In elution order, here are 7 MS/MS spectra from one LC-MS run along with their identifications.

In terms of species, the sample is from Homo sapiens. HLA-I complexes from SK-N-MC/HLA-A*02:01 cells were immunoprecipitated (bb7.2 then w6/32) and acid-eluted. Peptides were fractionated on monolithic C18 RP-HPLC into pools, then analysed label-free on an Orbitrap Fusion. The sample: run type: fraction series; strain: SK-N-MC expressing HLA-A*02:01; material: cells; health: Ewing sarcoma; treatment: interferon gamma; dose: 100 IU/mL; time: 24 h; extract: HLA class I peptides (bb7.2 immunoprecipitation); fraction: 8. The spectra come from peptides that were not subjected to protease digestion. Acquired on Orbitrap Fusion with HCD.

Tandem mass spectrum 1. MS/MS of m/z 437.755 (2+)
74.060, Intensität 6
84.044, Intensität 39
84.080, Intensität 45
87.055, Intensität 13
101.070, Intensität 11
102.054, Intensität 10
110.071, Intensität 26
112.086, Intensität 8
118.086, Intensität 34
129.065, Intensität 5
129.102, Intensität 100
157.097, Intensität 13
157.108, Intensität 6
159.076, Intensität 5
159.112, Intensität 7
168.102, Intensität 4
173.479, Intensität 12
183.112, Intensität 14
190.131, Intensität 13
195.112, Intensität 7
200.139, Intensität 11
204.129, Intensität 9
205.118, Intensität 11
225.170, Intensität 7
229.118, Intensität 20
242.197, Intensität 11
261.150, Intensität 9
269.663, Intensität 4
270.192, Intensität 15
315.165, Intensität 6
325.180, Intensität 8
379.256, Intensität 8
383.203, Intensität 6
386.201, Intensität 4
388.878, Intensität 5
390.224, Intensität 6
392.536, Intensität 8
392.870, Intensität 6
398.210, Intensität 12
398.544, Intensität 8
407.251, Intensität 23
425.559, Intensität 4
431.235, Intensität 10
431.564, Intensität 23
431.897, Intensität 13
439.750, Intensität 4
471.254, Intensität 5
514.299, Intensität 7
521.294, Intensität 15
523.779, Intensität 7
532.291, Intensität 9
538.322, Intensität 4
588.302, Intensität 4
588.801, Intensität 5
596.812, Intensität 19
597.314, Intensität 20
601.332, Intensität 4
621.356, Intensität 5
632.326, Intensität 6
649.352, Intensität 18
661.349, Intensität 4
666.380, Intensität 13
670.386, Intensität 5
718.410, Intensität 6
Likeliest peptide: GVAKDAKSV
Confidence: 0.90
Modified residues: none; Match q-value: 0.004; Organism: Homo sapiens; Measured neutral mass: 873.495 Da; Order not fixed by the main ion series: G1-V2, A3-D5, A6-K7
Fragment annotation:
| m/z | ion |
|---|---|
| 129.102 | a2 |
| 84.080 | immonium K-NH3 |
| 118.086 | y1 |
| 157.097 | b2 |
| 200.139 | a3 |
| 205.118 | y2 |
| 315.165 | internal AKD |
| 718.410 | y7 |
| 471.254 | b5 |
| 670.386 | b7 |
| 386.201 | internal AKDA |
Likely co-fragmented peptide: RLHNQKTGQEV, 3+, precursor 437.24. Ions: b2 270.192, b3 407.251, b4 521.294, b5 649.352, y6 661.349

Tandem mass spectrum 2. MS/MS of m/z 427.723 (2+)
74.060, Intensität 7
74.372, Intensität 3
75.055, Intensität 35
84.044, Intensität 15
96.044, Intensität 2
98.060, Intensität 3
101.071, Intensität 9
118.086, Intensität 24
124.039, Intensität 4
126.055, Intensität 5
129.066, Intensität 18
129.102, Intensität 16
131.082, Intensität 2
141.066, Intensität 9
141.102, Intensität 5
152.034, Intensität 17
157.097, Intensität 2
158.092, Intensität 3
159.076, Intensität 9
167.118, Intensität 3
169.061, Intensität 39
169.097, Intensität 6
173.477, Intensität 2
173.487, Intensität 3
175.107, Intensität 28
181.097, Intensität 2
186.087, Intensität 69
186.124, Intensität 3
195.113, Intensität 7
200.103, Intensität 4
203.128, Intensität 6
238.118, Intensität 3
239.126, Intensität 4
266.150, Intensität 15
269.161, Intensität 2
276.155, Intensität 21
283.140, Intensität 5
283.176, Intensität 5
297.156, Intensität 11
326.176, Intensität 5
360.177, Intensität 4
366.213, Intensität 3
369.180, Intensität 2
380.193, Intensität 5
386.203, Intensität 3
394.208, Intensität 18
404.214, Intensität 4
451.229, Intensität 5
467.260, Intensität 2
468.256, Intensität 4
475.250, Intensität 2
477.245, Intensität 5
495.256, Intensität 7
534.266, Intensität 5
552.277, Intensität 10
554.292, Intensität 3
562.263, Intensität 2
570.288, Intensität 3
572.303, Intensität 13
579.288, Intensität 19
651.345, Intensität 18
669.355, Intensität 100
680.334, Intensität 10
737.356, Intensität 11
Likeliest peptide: GQPPAQTGV
Confidence: 0.99
Modified residues: none; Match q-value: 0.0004; Organism: Homo sapiens; Measured neutral mass: 853.431 Da; Order not fixed by the main ion series: G1-Q2
Fragment annotation:
| m/z | ion |
|---|---|
| 669.355 | y7 |
| 186.087 | b2 |
| 169.061 | b2-NH3 |
| 175.107 | y2 |
| 118.086 | y1 |
| 276.155 | y3 |
| 579.288 | b6 |
| 394.208 | internal QPPA |
| 651.345 | y7-H2O |
| 84.044 | immonium Q-NH3 |
| 266.150 | internal PPA |
| 572.303 | y6 |
| 297.156 | internal PAQ |
| 737.356 | b8 |
| 680.334 | b7 |
| 552.277 | internal PPAQTG |
| 159.076 | internal TG |
| 141.066 | internal TG-H2O |
| 101.071 | immonium Q |
| 74.060 | immonium T |
| 195.113 | internal PP |
| 495.256 | internal PPAQT |
| 169.097 | internal PA |
| 380.193 | b4 |
| 283.140 | b3 |
| 141.102 | internal PA-CO |
| 451.229 | b5 |
| 200.103 | internal AQ |
| 404.214 | y4 |
| 386.203 | y4-H2O |
| 167.118 | internal PP-CO |
| 158.092 | a2 |
| 554.292 | y6-H2O |
| 562.263 | b6-NH3 |
| 157.097 | y2-H2O |
| 475.250 | y5 |
| 131.082 | internal TG-CO |

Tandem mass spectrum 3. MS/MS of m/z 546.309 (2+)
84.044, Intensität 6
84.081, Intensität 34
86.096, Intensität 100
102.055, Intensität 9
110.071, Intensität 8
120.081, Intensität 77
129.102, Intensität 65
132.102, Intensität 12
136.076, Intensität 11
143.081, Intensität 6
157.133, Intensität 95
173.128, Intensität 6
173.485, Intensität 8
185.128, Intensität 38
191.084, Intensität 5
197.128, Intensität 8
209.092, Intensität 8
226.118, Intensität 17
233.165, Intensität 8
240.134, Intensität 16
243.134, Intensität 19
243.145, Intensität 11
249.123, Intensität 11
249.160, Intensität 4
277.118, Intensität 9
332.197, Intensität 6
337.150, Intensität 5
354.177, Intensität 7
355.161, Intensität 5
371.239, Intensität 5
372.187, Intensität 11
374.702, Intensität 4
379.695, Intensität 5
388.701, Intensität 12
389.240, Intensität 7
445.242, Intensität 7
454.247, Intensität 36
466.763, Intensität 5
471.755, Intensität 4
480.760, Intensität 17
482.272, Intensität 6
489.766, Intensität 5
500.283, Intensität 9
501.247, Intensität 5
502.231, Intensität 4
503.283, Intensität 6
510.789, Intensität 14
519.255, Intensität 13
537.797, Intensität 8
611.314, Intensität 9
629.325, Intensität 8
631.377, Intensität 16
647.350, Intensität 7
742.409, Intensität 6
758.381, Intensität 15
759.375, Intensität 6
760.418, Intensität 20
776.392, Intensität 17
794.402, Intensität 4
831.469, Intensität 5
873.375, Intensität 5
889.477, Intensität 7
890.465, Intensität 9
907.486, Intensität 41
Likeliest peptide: ALFEKNKEL
Confidence: 0.99
Modified residues: none; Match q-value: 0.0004; Organism: Homo sapiens; Measured neutral mass: 1090.603 Da; Order not fixed by the main ion series: none
Fragment annotation:
| m/z | ion |
|---|---|
| 86.096 | immonium L/I |
| 157.133 | a2 |
| 120.081 | immonium F |
| 907.486 | y7 |
| 185.128 | b2 |
| 454.247 | y7(2+) |
| 84.081 | immonium K-NH3 |
| 760.418 | y6 |
| 243.134 | y2-H2O |
| 480.760 | b8(2+) |
| 631.377 | y5 |
| 510.789 | y8(2+) |
| 519.255 | internal FEKN |
| 132.102 | y1 |
| 243.145 | internal KN |
| 372.187 | internal EKN |
| 249.123 | internal FE-CO |
| 890.465 | y7-NH3 |
| 500.283 | internal EKNK |
| 102.055 | immonium E |
| 277.118 | internal FE |
| 537.797 | parent-NH3(2+) |
| 354.177 | internal EKN-H2O |
| 889.477 | y7-H2O |
| 389.240 | y3 |
| 445.242 | y7-H2O(2+) |
| 503.283 | y4 |
| 332.197 | b3 |
| 742.409 | y6-H2O |
| 84.044 | immonium E-H2O |
| 831.469 | b7 |
| 371.239 | internal KNK |
| 471.755 | b8-H2O(2+) |

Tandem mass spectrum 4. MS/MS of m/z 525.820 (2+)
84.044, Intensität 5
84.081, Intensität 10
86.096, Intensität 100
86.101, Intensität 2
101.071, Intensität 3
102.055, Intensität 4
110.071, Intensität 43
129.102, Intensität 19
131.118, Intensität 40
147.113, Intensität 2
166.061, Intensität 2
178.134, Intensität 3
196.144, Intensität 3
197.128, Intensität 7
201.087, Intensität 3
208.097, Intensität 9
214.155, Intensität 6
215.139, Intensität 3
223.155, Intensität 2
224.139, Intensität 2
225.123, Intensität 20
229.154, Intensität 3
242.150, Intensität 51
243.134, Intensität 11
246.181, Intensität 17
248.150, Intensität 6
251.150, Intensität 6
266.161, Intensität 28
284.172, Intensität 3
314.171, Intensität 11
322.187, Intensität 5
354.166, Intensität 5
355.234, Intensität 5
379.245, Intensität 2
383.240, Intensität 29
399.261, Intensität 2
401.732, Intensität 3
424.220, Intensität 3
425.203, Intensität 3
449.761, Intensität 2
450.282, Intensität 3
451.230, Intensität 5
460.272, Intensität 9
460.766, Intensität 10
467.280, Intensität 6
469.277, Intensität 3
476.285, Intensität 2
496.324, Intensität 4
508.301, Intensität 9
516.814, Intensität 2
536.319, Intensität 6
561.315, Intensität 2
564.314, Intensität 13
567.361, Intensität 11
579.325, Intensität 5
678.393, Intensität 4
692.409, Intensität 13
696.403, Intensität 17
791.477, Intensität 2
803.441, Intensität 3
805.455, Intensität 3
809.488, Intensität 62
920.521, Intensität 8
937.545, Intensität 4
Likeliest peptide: LQLEAIHKV
Confidence: 0.99
Modified residues: none; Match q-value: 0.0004; Organism: Homo sapiens; Measured neutral mass: 1049.625 Da; Order not fixed by the main ion series: none
Fragment annotation:
| m/z | ion |
|---|---|
| 86.096 | immonium L/I |
| 809.488 | y7 |
| 242.150 | b2 |
| 110.071 | immonium H |
| 383.240 | y3 |
| 266.161 | internal HK |
| 225.123 | b2-NH3 |
| 696.403 | y6 |
| 246.181 | y2 |
| 314.171 | internal LEA |
| 567.361 | y5 |
| 243.134 | internal LE |
| 84.081 | immonium K-NH3 |
| 460.766 | y8-NH3(2+) |
| 460.272 | y8-H2O(2+) |
| 920.521 | y8-NH3 |
| 214.155 | a2 |
| 251.150 | internal IH |
| 467.280 | b8(2+) |
| 322.187 | internal AIH |
| 451.230 | internal EAIH |
| 355.234 | b3 |
| 84.044 | immonium E-H2O |
| 496.324 | y4 |
| 678.393 | y6-H2O |
| 102.055 | immonium E |
| 937.545 | y8 |
| 469.277 | y8(2+) |
| 450.282 | internal AIHK |
| 229.154 | y2-NH3 |
| 805.455 | b7 |
| 101.071 | immonium Q |
| 215.139 | internal LE-CO |
| 201.087 | internal EA |
| 516.814 | parent-H2O(2+) |
| 223.155 | internal IH-CO |
| 791.477 | y7-H2O |
| 224.139 | b2-H2O |
| 379.245 | internal IHK |

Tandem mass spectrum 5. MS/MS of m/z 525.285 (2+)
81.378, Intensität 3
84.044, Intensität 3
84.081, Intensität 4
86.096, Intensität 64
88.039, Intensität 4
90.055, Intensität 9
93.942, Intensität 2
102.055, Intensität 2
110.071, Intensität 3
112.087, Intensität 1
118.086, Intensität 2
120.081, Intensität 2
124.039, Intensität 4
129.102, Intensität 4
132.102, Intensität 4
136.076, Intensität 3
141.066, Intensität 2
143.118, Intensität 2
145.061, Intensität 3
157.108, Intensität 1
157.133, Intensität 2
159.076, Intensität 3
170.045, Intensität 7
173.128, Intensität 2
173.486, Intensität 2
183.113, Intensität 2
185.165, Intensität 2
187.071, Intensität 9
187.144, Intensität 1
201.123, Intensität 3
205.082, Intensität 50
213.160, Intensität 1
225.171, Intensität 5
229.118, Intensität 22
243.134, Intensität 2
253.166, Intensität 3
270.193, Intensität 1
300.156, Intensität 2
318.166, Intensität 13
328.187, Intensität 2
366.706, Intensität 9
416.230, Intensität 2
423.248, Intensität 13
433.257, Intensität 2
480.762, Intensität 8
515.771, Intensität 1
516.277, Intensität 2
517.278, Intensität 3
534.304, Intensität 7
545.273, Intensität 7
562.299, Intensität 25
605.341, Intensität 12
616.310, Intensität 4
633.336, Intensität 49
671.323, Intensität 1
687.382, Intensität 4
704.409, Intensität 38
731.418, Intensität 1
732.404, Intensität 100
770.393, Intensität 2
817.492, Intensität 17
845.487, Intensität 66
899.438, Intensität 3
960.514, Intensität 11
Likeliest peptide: RLYEAVIDA
Confidence: 0.99
Modified residues: none; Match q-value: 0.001; Organism: Homo sapiens; Measured neutral mass: 1048.555 Da; Order not fixed by the main ion series: R1-L2
Fragment annotation:
| m/z | ion |
|---|---|
| 732.404 | b6 |
| 845.487 | b7 |
| 86.096 | immonium L/I |
| 205.082 | y2 |
| 633.336 | b5 |
| 704.409 | a6 |
| 562.299 | b4 |
| 229.118 | internal ID |
| 817.492 | a7 |
| 423.248 | b7(2+) |
| 318.166 | y3 |
| 605.341 | a5 |
| 960.514 | b8 |
| 90.055 | y1 |
| 187.071 | y2-H2O |
| 366.706 | b6(2+) |
| 480.762 | b8(2+) |
| 534.304 | a4 |
| 545.273 | b4-NH3 |
| 88.039 | immonium D |
| 616.310 | b5-NH3 |
| 201.123 | internal ID-CO |
| 136.076 | immonium Y |
| 253.166 | b2-NH3 |
| 84.044 | immonium E-H2O |
| 328.187 | internal VID |
| 185.165 | internal VI-CO |
| 433.257 | b3 |
| 300.156 | y3-H2O |
| 102.055 | immonium E |
| 516.277 | parent-H2O(2+) |
| 416.230 | b3-NH3 |
| 270.193 | b2 |
| 213.160 | internal VI |
| 112.087 | immonium R-NH3 |

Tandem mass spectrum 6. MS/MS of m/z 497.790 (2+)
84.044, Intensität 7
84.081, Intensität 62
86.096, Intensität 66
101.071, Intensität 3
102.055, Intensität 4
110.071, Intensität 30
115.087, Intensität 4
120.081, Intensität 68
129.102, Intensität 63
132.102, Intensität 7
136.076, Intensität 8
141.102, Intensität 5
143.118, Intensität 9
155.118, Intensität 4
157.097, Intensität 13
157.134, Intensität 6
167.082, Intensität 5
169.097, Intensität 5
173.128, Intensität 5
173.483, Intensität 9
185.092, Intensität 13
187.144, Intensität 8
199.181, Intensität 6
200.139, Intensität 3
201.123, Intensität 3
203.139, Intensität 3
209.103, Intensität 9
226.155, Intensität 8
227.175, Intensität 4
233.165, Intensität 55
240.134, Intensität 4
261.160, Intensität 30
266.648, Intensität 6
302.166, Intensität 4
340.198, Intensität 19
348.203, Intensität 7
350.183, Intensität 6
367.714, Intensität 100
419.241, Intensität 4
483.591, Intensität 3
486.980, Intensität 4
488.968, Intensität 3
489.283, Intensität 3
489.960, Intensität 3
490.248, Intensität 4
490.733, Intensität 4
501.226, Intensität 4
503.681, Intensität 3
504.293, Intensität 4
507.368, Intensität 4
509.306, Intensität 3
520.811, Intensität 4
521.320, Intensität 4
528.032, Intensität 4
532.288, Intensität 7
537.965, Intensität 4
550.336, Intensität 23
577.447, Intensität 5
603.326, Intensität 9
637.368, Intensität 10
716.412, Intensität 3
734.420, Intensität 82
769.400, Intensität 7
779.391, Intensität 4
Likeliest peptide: FLPSPLHAL
Confidence: 0.99
Modified residues: none; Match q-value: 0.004; Organism: Homo sapiens; Measured neutral mass: 993.565 Da; Order not fixed by the main ion series: F1-L2, P5-L6
Fragment annotation:
| m/z | ion |
|---|---|
| 367.714 | y7(2+) |
| 734.420 | y7 |
| 120.081 | immonium F |
| 86.096 | immonium L/I |
| 233.165 | a2 |
| 261.160 | b2 |
| 110.071 | immonium H |
| 550.336 | y5 |
| 340.198 | y3 |
| 157.097 | internal PS-CO |
| 185.092 | internal PS |
| 637.368 | y6 |
| 603.326 | internal PSPLHA |
| 209.103 | internal HA |
| 532.288 | internal PSPLH |
| 348.203 | internal PLH |
| 132.102 | y1 |
| 167.082 | internal PS-H2O |
| 419.241 | internal PLHA |
| 203.139 | y2 |
| 716.412 | y7-H2O |

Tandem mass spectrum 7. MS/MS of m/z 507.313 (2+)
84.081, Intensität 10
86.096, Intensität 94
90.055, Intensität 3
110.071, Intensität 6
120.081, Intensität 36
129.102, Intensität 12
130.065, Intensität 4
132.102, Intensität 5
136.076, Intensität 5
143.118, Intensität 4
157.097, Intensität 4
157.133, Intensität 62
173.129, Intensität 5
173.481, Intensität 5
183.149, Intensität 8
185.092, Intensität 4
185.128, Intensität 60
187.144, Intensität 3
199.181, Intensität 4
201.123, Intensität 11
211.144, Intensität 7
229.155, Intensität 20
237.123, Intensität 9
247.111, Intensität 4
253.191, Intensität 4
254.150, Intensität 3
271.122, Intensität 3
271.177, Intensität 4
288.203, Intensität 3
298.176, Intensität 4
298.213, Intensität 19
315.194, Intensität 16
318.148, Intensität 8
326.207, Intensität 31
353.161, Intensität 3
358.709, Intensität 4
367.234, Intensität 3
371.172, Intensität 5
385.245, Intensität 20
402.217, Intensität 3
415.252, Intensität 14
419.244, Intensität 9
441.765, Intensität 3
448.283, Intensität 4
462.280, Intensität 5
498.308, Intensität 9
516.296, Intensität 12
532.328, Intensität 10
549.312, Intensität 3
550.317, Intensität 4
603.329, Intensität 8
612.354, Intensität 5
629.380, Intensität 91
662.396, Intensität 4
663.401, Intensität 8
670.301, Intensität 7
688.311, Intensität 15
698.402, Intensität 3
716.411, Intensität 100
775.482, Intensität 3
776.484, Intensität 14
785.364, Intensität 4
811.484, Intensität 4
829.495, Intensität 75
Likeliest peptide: ALLSPLMRL
Confidence: 0.99
Modified residues: none; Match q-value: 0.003; Organism: Homo sapiens; Measured neutral mass: 1012.611 Da; Order not fixed by the main ion series: A1-L2
Fragment annotation:
| m/z | ion |
|---|---|
| 716.411 | y6 |
| 86.096 | immonium L/I |
| 629.380 | y5 |
| 829.495 | y7 |
| 157.133 | a2 |
| 185.128 | b2 |
| 385.245 | b4 |
| 298.213 | b3 |
| 315.194 | y5(2+) |
| 415.252 | y7(2+) |
| 201.123 | internal LS |
| 532.328 | y4 |
| 498.308 | parent-H2O(2+) |
| 419.244 | y3 |
| 183.149 | internal PL-CO |
| 211.144 | internal PL |
| 173.129 | internal LS-CO |
| 612.354 | y5-NH3 |
| 132.102 | y1 |
| 811.484 | y7-H2O |
| 157.097 | internal SP-CO |
| 185.092 | internal SP |
| 271.177 | y2-NH3 |
| 298.176 | internal LSP |
| 358.709 | y6(2+) |
| 367.234 | b4-H2O |
| 288.203 | y2 |
| 402.217 | y3-NH3 |
| 698.402 | y6-H2O |
| 441.765 | b8(2+) |